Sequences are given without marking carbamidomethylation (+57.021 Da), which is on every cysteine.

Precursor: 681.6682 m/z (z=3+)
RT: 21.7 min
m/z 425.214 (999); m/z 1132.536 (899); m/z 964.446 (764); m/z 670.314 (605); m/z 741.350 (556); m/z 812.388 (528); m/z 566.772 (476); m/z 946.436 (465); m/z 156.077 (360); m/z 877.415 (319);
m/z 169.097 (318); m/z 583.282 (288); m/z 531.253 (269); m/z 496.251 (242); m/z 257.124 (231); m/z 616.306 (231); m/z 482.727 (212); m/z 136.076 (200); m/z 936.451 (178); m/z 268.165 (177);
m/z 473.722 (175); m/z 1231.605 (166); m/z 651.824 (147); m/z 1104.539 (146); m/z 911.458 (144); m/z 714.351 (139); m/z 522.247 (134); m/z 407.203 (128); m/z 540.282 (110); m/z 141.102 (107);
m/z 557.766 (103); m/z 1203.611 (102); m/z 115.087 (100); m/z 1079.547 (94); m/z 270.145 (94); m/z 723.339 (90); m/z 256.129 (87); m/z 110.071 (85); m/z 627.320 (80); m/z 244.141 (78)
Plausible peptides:
1. SRPQASSYSPAVAASSAPATH (99%)
Modified residues: none
Elemental formula: C86H135N27O31
Precursor mass error: +0.5 ppm
Backbone bonds with an ion: 16 of 20
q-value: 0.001
Protein match: Isoform 2 of LIM domain-binding protein 3 (LDB3, O75112-2)
Precursor neutral mass: 2041.983 Da
Order not shown by the fragments: S1-R2, P3-A5, P18-A19
Peak identities: 425.21: y4, 1132.54: b11, 964.45: b9, 670.31: y7, 741.35: y8, 812.39: y9, 566.77: b11(2+), 946.44: b9-H2O, 156.08: y1, 877.42: b8, 169.10: int(PA), 583.28: y6, 531.25: b10(2+), 496.25: y5, 257.12: y2, 616.31: b12(2+), 482.73: b9(2+), 136.08: immonium Y, 936.45: a9, 268.17: int(PAV), 473.72: b9-H2O(2+), 1231.61: b12, 651.82: b13(2+), 1104.54: a11, 911.46: y10, 714.35: b7, 522.25: b10-H2O(2+), 407.20: y4-H2O, 540.28: b5, 141.10: int(PA-CO), 557.77: b11-H2O(2+), 1203.61: a12, 1079.55: y12, 270.15: int(PAT), 723.34: y8-H2O, 256.13: int(SPA), 110.07: immonium H, 627.32: b6, 244.14: b2

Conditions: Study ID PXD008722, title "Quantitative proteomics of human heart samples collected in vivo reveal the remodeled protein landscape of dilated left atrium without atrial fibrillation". In terms of species, the sample is from Homo sapiens. Experimental condition: material: right atrium biopsy; clinical group: mitral valve regurgitation; fraction: 6. Digestion protease: trypsin. The spectra come from Q Exactive, and fragmentation was by HCD.